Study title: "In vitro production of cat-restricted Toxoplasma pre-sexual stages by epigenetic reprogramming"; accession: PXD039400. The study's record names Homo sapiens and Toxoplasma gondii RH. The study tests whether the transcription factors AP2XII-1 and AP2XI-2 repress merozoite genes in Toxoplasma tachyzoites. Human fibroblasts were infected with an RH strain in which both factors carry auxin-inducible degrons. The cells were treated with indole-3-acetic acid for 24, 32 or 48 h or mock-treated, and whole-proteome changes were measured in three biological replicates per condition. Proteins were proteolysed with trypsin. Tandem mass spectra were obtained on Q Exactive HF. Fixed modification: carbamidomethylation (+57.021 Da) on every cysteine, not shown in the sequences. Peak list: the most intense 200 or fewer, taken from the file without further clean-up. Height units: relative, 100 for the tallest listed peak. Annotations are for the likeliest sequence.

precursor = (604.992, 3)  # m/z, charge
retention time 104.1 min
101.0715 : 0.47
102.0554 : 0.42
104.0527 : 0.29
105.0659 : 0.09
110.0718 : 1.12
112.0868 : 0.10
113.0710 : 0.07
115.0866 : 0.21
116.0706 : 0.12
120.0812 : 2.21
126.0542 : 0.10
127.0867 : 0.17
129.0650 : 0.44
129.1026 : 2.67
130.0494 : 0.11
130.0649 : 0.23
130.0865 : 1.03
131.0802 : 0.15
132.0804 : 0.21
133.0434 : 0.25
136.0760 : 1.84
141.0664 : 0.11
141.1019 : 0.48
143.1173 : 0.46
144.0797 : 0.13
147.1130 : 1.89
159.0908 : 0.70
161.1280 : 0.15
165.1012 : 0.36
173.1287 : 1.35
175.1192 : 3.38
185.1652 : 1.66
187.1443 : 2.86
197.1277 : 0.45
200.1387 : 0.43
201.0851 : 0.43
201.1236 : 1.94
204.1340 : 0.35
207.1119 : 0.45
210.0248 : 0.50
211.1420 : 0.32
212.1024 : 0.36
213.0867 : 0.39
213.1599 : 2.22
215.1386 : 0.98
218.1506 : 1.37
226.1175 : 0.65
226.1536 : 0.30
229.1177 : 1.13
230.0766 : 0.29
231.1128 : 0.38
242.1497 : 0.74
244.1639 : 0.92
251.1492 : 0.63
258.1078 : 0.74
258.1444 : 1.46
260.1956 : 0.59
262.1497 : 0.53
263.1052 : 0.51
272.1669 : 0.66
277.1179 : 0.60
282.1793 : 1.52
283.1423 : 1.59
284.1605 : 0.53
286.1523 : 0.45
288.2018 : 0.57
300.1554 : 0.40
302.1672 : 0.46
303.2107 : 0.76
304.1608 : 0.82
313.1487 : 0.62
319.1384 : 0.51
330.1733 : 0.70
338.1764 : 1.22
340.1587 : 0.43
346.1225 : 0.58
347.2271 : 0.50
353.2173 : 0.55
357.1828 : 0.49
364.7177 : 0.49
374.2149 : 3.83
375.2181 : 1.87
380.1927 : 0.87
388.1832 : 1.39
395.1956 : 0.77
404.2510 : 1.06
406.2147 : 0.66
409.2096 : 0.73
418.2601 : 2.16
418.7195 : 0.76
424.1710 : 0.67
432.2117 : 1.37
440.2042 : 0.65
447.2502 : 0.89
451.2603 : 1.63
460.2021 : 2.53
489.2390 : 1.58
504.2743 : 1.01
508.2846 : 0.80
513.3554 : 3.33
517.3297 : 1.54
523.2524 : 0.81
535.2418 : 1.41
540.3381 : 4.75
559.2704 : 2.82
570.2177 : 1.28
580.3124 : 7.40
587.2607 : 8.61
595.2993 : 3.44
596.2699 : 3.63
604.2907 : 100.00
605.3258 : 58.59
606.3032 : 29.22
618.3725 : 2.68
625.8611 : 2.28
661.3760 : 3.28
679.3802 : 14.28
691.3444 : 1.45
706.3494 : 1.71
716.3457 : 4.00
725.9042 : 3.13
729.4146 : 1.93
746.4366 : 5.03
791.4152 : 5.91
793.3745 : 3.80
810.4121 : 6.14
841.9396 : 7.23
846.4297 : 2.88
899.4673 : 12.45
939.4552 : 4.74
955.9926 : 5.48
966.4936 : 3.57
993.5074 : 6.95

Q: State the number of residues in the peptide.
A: The peptide has 16 residues.

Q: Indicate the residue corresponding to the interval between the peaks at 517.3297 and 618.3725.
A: They sit 101.0428 apart, and that matches threonine (T) (residue mass 101.0477).

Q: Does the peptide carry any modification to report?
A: No modification to report.

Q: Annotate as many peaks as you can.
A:
mz,ion
147.1130,y1+
218.1506,y2+
418.2601,y4+
517.3297,y5+
618.3725,y6+
746.4366,y7+
201.1236,b2+
451.2603,b4+
580.3124,b5+
679.3802,b6+
810.4121,b7+
939.4552,b8+
129.1026,y1-H2O+
130.0865,y1-NH3+
200.1387,y2-H2O+
729.4146,y7-NH3+
364.7177,y7-H2O++
559.2704,y10-NH3++
661.3760,b6-H2O+
173.1287,a2+
284.1605,internal TVT-H2O
302.1672,internal TVT
380.1927,internal LHE
101.0715,imm(Q)
102.0554,imm(E)
104.0527,imm(M)
110.0718,imm(H)

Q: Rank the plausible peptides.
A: SILHEVMEQQTVTVAK
Confidence: 0.99
Also possible: -